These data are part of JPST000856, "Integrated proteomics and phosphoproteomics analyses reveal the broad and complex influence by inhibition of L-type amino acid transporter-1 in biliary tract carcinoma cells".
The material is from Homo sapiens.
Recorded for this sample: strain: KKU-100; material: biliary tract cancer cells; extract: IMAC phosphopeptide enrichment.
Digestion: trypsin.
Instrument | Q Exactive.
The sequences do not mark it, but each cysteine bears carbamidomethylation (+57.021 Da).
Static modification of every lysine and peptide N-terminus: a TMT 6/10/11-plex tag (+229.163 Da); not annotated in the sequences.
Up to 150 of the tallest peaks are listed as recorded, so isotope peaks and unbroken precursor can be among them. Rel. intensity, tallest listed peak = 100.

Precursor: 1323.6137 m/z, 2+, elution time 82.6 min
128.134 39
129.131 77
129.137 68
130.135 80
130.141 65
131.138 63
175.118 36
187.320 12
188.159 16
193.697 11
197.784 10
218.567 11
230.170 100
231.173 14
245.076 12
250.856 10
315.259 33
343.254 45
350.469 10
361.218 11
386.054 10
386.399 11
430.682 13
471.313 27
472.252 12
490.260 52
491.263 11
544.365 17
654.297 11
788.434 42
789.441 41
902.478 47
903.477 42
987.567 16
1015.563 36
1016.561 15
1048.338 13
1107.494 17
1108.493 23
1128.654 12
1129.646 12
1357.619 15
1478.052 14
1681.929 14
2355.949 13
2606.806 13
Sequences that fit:
  LQTTDNLLPM(ox)S(ph)PEEFDEVSR - confident
Molecular formula: C107[13C]4H178N26[15N]O43PS
Calculated monoisotopic mass: 2645.2135 Da
Protein: Signal transducer and activator of transcription 1-alpha/beta (STAT1, P42224)
Observed mass: 2645.213 Da
Order not fixed by the main ion series: T3-D5, P9-S11, P12-D16, V18-S19
Assigned peaks: [(175.12, "y(1)+"), (361.22, "y(3)+"), (490.26, "y(4)+"), (1107.49, "y(9)+"), (343.25, "b(1)+"), (471.31, "b(2)+"), (788.43, "b(5)+"), (902.48, "b(6)+"), (1015.56, "b(7)+"), (1128.65, "b(8)+"), (472.25, "y(4)-H2O+"), (315.26, "a(1)+"), (544.37, "a(3)+"), (987.57, "a(7)+"), (245.08, "internal DE"), (230.17, "tag ion"), (128.13, "reporter"), (129.13, "reporter"), (129.14, "reporter"), (130.14, "reporter"), (130.14, "reporter"), (131.14, "reporter"), (231.17, "tag ion M+1"), (491.26, "y(4)+ M+1"), (789.44, "b(5)+ M+1"), (903.48, "b(6)+ M+1"), (1016.56, "b(7)+ M+1"), (1108.49, "y(9)+ M+1")]